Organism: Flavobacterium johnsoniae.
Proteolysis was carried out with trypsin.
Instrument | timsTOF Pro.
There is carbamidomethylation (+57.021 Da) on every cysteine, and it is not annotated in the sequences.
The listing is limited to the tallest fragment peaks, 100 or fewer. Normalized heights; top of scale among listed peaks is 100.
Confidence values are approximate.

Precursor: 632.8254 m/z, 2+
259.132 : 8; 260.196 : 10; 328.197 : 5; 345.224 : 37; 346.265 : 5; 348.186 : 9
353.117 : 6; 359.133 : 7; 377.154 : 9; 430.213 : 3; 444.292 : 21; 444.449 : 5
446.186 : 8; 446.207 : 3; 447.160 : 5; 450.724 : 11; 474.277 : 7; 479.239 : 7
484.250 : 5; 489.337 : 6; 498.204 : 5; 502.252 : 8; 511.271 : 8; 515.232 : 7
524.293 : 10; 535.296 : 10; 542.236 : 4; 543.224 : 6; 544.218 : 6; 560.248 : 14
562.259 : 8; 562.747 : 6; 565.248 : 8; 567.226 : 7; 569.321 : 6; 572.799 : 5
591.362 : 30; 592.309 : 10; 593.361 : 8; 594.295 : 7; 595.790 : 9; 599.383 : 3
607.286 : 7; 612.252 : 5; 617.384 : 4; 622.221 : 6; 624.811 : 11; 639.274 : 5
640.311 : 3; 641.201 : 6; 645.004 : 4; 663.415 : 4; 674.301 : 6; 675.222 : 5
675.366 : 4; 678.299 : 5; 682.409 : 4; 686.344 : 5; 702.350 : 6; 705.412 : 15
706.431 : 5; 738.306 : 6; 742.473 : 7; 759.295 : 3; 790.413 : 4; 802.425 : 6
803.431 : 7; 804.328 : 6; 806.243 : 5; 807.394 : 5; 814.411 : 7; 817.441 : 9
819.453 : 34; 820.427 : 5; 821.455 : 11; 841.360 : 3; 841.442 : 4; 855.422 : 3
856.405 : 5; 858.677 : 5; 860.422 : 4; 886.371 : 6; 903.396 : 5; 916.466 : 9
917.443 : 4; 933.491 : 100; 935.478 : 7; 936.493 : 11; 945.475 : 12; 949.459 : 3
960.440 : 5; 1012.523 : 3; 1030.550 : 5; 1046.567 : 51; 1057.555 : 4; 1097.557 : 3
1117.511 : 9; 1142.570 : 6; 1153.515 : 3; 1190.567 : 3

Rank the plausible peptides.
SMLNNNFVGLR (very strong, 99%)

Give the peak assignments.
y3-NH3 328.20
y3 345.22
y4 444.29
b4 446.21
b5-H2O 542.24
b5-NH3 543.22
b5 560.25
y5 591.36
b6 674.30
y6 705.41
y7-NH3 802.43
b7-NH3 804.33
y7 819.45
b8-NH3 903.40
y8-NH3 916.47
y8 933.49
b9-NH3 960.44
y9 1046.57

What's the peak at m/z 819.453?
mz=819.453; ion=y7; description=the last 7 residues (NNFVGLR), charge 1+

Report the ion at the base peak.
That peak, m/z 933.491, is y8: the last 8 residues (NNNFVGLR), charge 1+.

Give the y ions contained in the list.
y3, y4, y5, y6, y7, y8 and y9.

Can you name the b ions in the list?
b4, b5 and b6.